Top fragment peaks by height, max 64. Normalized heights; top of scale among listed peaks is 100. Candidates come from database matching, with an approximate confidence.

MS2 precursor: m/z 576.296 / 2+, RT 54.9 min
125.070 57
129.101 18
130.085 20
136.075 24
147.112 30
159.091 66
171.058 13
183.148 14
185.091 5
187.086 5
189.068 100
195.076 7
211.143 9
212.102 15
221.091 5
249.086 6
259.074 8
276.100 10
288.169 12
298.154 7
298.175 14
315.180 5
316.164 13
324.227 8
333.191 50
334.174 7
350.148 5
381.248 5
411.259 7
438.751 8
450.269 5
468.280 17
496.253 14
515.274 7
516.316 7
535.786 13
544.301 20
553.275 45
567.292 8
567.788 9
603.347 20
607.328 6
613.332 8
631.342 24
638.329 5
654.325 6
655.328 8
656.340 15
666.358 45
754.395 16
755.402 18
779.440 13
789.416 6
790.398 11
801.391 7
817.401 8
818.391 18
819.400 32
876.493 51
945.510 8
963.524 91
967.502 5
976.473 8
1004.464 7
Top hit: [+57.0215]-MSPILGYWK
Match confidence: 0.75
Other candidates: M[+57.0215]SPILGYWK, probability 0.15
Localization is not certain.
From protein: Glutathione S-transferase class-mu 26 kDa isozyme (P08515); Position in protein: 1-9
Assignments, assuming the first: y1-H2O (129.101), y1-NH3 (130.085), imm. Y (136.075), y1 (147.112), imm. W (159.091), PI-CO internal (183.148), SP internal (185.091), b1 (189.068), PI internal (211.143), GY internal (221.091), b2 (276.100), SPI internal (298.175), y2-H2O (315.180), y2-NH3 (316.164), PIL internal (324.227), y2 (333.191), LGY internal (334.174), YW internal (350.148), PILG internal (381.248), SPIL internal (411.259), y7++ (438.751), y3 (496.253), y4 (553.275), p-H2O++ (567.292), p-NH3++ (567.788), b6-H2O (638.329), b6 (656.340), y5 (666.358), y6 (779.440), b7-H2O (801.391), b7 (819.400), y7 (876.493), y8-H2O (945.510), y8 (963.524)

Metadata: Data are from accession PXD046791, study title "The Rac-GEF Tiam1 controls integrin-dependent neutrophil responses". The sample was sourced from Mus musculus. Digestion of the proteins employed trypsin. Mass spectrometer Orbitrap Fusion Lumos, fragmentation HCD.